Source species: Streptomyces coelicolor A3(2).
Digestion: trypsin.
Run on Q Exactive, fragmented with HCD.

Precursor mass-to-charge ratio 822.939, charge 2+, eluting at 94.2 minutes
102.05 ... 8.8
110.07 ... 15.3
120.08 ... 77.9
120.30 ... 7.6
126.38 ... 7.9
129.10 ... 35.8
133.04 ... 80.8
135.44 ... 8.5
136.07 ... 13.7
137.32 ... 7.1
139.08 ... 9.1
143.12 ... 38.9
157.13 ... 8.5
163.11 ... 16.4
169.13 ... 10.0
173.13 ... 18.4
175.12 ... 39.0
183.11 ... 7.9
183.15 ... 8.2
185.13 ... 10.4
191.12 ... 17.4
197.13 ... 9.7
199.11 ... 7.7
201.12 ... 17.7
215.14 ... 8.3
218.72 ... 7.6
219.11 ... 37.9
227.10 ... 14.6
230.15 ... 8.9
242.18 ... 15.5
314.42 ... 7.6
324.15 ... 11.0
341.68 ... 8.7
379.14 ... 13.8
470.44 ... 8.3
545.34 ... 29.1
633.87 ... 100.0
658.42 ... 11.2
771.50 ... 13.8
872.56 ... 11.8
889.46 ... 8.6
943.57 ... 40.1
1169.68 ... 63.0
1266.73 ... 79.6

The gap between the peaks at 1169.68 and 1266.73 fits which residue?
Here the gap is 97.05, a match for proline (P) with its residue mass of 97.05.

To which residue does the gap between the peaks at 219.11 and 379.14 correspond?
Observed difference: 160.03. Matching residue: cysteine (C) with carbamidomethylation. Residue mass: 160.03.

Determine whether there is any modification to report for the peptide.
Yes, specifically carbamidomethylation on C3.

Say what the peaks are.
y1 +R 175.12 | y5 545.34 | y6 +L 658.42 | y7 +L 771.50 | y8 +T 872.56 | y9 +A 943.57 | y11 +PE 1169.68 | y12 +P 1266.73 | y12^2 633.87 | b2 +FA 219.11 | b3 +C[Carbamidomethyl] 379.14 | a2 191.12 | PE-28 internal 199.11 | PE internal 227.10 | PPE internal 324.15 | immonium E 102.05 | immonium F 120.08 | immonium C(cam) 133.04

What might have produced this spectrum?
FAC[Carbamidomethyl]PPEATLLTLVGR, very strong, 99%

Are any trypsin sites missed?
No missed sites.